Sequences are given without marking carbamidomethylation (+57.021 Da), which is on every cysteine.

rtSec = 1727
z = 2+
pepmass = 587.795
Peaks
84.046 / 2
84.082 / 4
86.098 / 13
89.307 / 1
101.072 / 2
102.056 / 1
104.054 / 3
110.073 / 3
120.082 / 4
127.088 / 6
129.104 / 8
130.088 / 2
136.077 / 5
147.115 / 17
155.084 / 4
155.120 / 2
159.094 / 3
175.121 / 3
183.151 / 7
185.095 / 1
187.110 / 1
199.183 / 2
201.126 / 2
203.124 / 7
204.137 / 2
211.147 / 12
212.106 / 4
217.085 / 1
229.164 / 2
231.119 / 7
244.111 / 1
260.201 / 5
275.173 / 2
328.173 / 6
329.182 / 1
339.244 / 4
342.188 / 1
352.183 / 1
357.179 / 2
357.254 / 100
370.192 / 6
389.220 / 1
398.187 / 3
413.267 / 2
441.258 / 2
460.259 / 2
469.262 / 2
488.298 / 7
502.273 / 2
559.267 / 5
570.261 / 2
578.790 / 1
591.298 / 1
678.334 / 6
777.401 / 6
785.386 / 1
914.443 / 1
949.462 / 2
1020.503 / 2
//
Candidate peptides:
1) GPGWVSMANAGK, 0.99
Formula: C51H79N15O15S
Calculated monoisotopic mass: 1173.5601 Da
Share of listed intensity explained: 27%
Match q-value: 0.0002
Source protein: Peptidyl-prolyl cis-trans isomerase B (PPIB, P23284)
Protein positions: 134-145
Order not fixed by the main ion series: G1-P2
What each peak is:
m/z 84.082: K-NH3 immonium
m/z 104.054: M immonium
m/z 127.088: a2
m/z 129.104: y1-H2O
m/z 130.088: y1-NH3
m/z 147.115: y1
m/z 155.084: b2
m/z 159.094: W immonium
m/z 187.110: y2-NH3
m/z 204.137: y2
m/z 212.106: b3
m/z 275.173: y3
m/z 370.192: a4
m/z 389.220: y4
m/z 398.187: b4
m/z 460.259: y5
m/z 578.790: precursor-H2O(2+)
m/z 591.298: y6
m/z 678.334: y7
m/z 777.401: y8
m/z 1020.503: y10

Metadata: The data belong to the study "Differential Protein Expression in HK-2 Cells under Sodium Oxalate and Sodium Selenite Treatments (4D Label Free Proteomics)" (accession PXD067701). Material from Homo sapiens was analysed. Conditions of this sample: strain: HK-2; material: cells. Peptides were produced with trypsin as the protease. The spectra come from Q Exactive, and fragmentation was by HCD.